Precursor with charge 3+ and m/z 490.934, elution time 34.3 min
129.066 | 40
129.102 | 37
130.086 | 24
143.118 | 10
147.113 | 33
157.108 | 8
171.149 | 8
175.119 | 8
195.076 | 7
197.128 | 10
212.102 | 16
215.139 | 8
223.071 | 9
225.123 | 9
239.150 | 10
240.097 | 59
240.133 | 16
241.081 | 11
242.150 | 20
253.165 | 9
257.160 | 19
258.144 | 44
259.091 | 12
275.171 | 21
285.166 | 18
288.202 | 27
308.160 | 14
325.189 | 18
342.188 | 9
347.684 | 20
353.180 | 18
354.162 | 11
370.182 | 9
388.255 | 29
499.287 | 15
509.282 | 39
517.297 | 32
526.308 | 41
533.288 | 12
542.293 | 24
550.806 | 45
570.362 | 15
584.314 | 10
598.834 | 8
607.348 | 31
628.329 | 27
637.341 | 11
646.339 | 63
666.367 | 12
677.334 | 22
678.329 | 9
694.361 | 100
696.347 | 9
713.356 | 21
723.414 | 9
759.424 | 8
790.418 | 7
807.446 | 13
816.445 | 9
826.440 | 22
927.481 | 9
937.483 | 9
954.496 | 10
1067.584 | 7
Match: EQIRQGLEELQK
Posterior probability: 0.99
Other contenders: n/a
PTMs: none
Share of listed intensity explained: 68%
Protein: Anthrax toxin receptor 1 (ANTXR1, Q9H6X2)
Position in protein: 100-111
Species: Homo sapiens
Neutral mass: 1469.780 Da
Order not shown by the fragments: E1-Q2, R4-Q5
Identified fragments:
129.066 | 40 [?]
129.102 | 37 [y1-H2O]
130.086 | 24 [y1-NH3]
143.118 | 10 [?]
147.113 | 33 [y1]
157.108 | 8 [?]
171.149 | 8 [?]
175.119 | 8 [?]
195.076 | 7 [?]
197.128 | 10 [?]
212.102 | 16 [?]
215.139 | 8 [?]
223.071 | 9 [?]
225.123 | 9 [?]
239.150 | 10 [?]
240.097 | 59 [b2-H2O]
240.133 | 16 [?]
241.081 | 11 [b2-NH3]
242.150 | 20 [internal QI]
253.165 | 9 [?]
257.160 | 19 [y2-H2O]
258.144 | 44 [y2-NH3]
259.091 | 12 [internal EE]
275.171 | 21 [y2]
285.166 | 18 [internal RQ]
288.202 | 27 [?]
308.160 | 14 [?]
325.189 | 18 [?]
342.188 | 9 [internal RQG]
347.684 | 20 [b6-H2O++]
353.180 | 18 [b3-H2O]
354.162 | 11 [b3-NH3]
370.182 | 9 [?]
388.255 | 29 [y3]
499.287 | 15 [y4-H2O]
509.282 | 39 [b4-H2O]
517.297 | 32 [y4]
526.308 | 41 [internal QIRQ]
533.288 | 12 [?]
542.293 | 24 [y9-NH3++]
550.806 | 45 [y9++]
570.362 | 15 [?]
584.314 | 10 [?]
598.834 | 8 [y10-NH3++]
607.348 | 31 [y10++]
628.329 | 27 [y5-H2O]
637.341 | 11 [b5-H2O]
646.339 | 63 [y5]
666.367 | 12 [?]
677.334 | 22 [?]
678.329 | 9 [?]
694.361 | 100 [b6-H2O]
696.347 | 9 [?]
713.356 | 21 [?]
723.414 | 9 [?]
759.424 | 8 [y6]
790.418 | 7 [?]
807.446 | 13 [b7-H2O]
816.445 | 9 [y7]
826.440 | 22 [?]
927.481 | 9 [y8-NH3]
937.483 | 9 [?]
954.496 | 10 [b8]
1067.584 | 7 [?]

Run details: The specimen is from Homo sapiens. The proteins were cleaved with trypsin. How were the ions fragmented? By HCD.